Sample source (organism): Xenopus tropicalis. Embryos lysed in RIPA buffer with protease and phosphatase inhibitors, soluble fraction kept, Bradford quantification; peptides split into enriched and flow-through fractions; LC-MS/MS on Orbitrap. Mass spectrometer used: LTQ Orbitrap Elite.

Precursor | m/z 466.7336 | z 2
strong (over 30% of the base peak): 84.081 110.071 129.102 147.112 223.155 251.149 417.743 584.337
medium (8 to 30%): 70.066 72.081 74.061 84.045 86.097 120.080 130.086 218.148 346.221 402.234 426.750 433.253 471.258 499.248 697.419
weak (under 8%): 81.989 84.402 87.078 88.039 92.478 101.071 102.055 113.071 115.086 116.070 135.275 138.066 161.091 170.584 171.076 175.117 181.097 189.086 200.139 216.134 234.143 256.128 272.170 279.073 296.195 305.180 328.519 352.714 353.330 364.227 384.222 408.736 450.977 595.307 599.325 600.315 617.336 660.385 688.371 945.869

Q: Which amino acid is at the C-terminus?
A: K, lysine.

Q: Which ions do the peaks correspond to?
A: 147.112 -> y1 +K | 218.148 -> y2 +A | 305.180 -> y3 +S | 402.234 -> y4 +P | 251.149 -> b2 +HL | 129.102 -> y1-H2O | 130.086 -> y1-NH3 | 200.139 -> y2-H2O | 384.222 -> y4-H2O | 471.258 -> y5-H3PO4 | 584.337 -> y6-H3PO4 | 697.419 -> y7-H3PO4 | 346.221 -> b3-H2O | 433.253 -> b4-H3PO4 | 617.336 -> b6-H3PO4 | 688.371 -> b7-H3PO4 | 223.155 -> a2 | 417.743 -> precursor-H3PO4^2 | 256.128 -> PSA internal | 70.066 -> imm P | 84.081 -> imm K-NH3 | 86.097 -> imm L/I | 110.071 -> imm H

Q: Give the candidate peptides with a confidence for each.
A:
- HLLS[Phospho]PSAK (99%)

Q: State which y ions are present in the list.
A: y1, y2, y3 and y4.

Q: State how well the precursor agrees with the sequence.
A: A theoretical m/z of 466.7337 puts the error at -0.2 ppm.

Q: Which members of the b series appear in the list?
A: b2.

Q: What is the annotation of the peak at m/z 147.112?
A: The m/z 147.112 peak is y1, meaning the last residue (K), charge 1+.